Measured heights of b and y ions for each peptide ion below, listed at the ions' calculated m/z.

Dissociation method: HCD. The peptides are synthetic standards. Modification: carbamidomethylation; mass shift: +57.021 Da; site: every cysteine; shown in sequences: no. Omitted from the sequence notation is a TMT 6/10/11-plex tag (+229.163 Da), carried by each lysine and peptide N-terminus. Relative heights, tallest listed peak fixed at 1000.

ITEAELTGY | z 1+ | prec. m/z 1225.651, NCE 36
(182.081 20) = y1, (239.103 20) = y2, (340.150 10) = y3, (343.254 390) = b1, (444.302 230) = b2, (573.345 690) = b3,
(644.382 540) = b4, (773.424 1000) = b5, (886.508 220) = b6, (987.556 70) = b7, (1044.578 20) = b8

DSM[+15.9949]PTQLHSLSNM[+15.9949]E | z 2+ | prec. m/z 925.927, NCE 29
(295.096 333) = y2, (345.197 778) = b1, (409.139 278) = y3, (432.229 167) = b2, (496.171 222) = y4, (578.287 778) = b8 2+,
(579.265 500) = b3, (609.255 167) = y5, (621.803 1000) = b9 2+, (678.345 389) = b10 2+, (696.287 222) = y6, (721.861 500) = b11 2+,
(777.365 167) = b5, (778.882 389) = b12 2+, (833.346 389) = y7, (852.400 944) = b13 2+, (905.424 389) = b6, (946.430 111) = y8,
(1018.508 556) = b7, (1155.567 278) = b8, (1242.599 111) = b9, (1272.589 111) = y11, (1355.683 56) = b10, (1506.656 56) = y13

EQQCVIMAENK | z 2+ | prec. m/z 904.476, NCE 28
(359.213 720) = b1, (376.276 420) = y1, (487.271 530) = b2, (490.319 800) = y2, (615.330 510) = b3, (619.361 550) = y3,
(690.398 800) = y4, (775.361 490) = b4, (821.439 1000) = y5, (874.429 990) = b5, (934.523 800) = y6, (987.513 990) = b6,
(1033.591 300) = y7, (1118.554 440) = b7, (1189.591 250) = b8, (1193.622 490) = y8, (1318.633 440) = b9, (1321.681 290) = y9,
(1432.676 280) = b10, (1449.739 270) = y10

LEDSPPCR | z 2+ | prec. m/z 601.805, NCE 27
(175.119 120) = y1, (343.254 60) = b1, (472.297 50) = b2, (529.255 80) = y4, (587.324 1000) = b3, (616.287 950) = y5,
(674.356 150) = b4, (731.314 30) = y6, (860.357 40) = y7, (1028.492 30) = b7

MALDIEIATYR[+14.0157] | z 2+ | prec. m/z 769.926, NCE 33
(189.135 680) = y1, (352.198 100) = y2, (361.211 670) = b1, (432.248 520) = b2, (453.246 60) = y3, (524.283 70) = y4,
(545.332 300) = b3, (637.367 290) = y5, (660.359 1000) = b4, (766.409 150) = y6, (773.443 190) = b5, (879.493 670) = y7,
(902.485 650) = b6, (994.520 320) = y8, (1015.570 230) = b7, (1086.607 180) = b8, (1107.604 210) = y9, (1178.642 380) = y10,
(1187.654 100) = b9

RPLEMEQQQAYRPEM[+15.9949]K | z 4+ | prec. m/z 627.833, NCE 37
(363.229 556) = b4 2+, (375.207 111) = y4 2+, (376.276 333) = y1, (386.271 111) = b1, (428.749 222) = b5 2+, (493.271 1000) = b6 2+,
(557.300 778) = b7 2+, (570.308 222) = y7 2+, (587.309 556) = b12 3+, (621.329 667) = b8 2+, (634.337 556) = y8 2+, (662.674 222) = b14 3+,
(698.366 222) = y9 2+, (720.877 556) = b10 2+, (725.451 111) = b4, (749.406 222) = y4, (762.396 222) = y10 2+, (802.409 222) = b11 2+,
(985.534 222) = b6, (1113.592 111) = b7

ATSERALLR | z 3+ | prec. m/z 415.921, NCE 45
(175.119 1000) = y1, (288.203 160) = y2, (301.207 270) = b1, (314.716 40) = y5 2+, (379.238 10) = y6 2+, (387.719 270) = b5 2+,
(401.287 110) = y3, (402.255 190) = b2, (422.754 50) = y7 2+, (423.238 40) = b6 2+, (472.324 240) = y4, (479.780 20) = b7 2+,
(489.287 150) = b3, (618.330 110) = b4, (774.431 30) = b5

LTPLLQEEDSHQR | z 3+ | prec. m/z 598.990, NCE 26
(175.119 167) = y1, (514.723 250) = y8 2+, (527.268 83) = y4, (571.265 167) = y9 2+, (642.295 250) = y5, (654.439 1000) = b4,
(767.523 583) = b5, (771.338 333) = y6, (810.925 83) = b12 2+, (895.581 83) = b6, (900.381 500) = y7, (1028.439 250) = y8

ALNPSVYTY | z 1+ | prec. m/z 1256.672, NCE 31
(283.129 20) = y2, (301.207 300) = b1, (414.291 380) = b2, (446.192 10) = y3, (528.334 1000) = b3, (625.387 90) = b4,
(712.419 530) = b5, (729.345 80) = y6, (811.488 490) = b6, (974.551 290) = b7, (1075.599 140) = b8

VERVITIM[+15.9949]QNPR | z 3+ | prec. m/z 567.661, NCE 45
(175.119 722) = y1, (272.172 750) = y2, (307.695 1000) = b3 2+, (329.239 528) = b1, (357.229 139) = b4 2+, (386.215 181) = y3,
(413.771 125) = b5 2+, (458.281 514) = b2, (464.295 444) = b6 2+, (514.273 375) = y4, (520.837 403) = b7 2+, (594.355 56) = b8 2+,
(614.382 56) = b3, (826.535 42) = b5, (927.582 97) = b6, (1040.667 56) = b7

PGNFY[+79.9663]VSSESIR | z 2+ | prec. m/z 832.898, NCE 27
(175.119 1000) = y1, (288.203 210) = y2, (375.235 840) = y3, (384.244 240) = b2, (498.287 360) = b3, (504.278 100) = y4,
(591.310 170) = y5, (645.356 150) = b4, (678.342 160) = y6, (777.410 110) = y7, (888.385 200) = b5, (987.454 220) = b6,
(1020.440 80) = y8, (1074.486 90) = b7, (1167.508 100) = y9, (1281.551 120) = y10, (1290.561 260) = b9, (1338.573 100) = y11,
(1490.677 170) = b11

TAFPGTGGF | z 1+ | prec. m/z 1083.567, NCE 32
(223.108 20) = y2, (280.129 20) = y3, (331.218 190) = b1, (381.177 20) = y4, (402.255 670) = b2, (438.198 10) = y5,
(535.251 510) = y6, (549.323 1000) = b3, (646.376 40) = b4, (682.320 120) = y7, (703.398 100) = b5, (804.445 110) = b6,
(861.467 60) = b7, (918.488 70) = b8